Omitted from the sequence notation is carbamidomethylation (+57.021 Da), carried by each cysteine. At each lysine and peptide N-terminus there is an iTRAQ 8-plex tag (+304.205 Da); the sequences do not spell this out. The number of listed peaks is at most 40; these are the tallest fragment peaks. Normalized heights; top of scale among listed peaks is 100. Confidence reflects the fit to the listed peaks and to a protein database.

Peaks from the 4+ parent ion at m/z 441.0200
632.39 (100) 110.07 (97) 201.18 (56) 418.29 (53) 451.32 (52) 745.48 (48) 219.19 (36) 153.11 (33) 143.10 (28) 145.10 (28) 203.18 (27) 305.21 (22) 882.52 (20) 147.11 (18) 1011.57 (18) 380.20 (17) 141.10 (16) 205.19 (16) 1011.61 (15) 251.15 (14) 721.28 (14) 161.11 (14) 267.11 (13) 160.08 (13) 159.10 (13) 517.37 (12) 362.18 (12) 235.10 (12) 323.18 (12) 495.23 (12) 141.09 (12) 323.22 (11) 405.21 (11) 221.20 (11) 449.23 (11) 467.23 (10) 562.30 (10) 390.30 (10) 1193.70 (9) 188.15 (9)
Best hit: IVDIHELSVK
Confidence: high
Formula: C66[13C]14H137N19[15N]2O22
Precursor error: -8.4 ppm
Protein: Son of sevenless homolog 1 (Sos1, Q62245)
Position in protein: 249-258
Protein's organism: Mus musculus
Labelled peaks:
451.32,y1+
418.29,b1+
517.37,b2+
632.39,b3+
745.48,b4+
882.52,b5+
1011.57,b6+
1193.70,b8-H2O+
390.30,a1+
251.15,internal-IH
267.11,internal-HE
467.23,internal-HELS
110.07,immonium H
305.21,tag ion

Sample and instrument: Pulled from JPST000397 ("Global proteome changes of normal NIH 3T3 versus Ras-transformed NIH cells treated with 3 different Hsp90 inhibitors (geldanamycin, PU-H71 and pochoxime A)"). Derived from Mus musculus. Sample conditions: material: cultured fibroblast cells; time: 24 h treatment; medium: DMEM with 10% fetal bovine serum; mixed in run: normal NIH-3T3 and Ras-transformed NIH-3T3 cells treated with vehicle (DMSO), geldanamycin, PU-H71 or pochoxime A. The peptides come from proteins digested with trypsin. Analysis was carried out on TripleTOF 5600.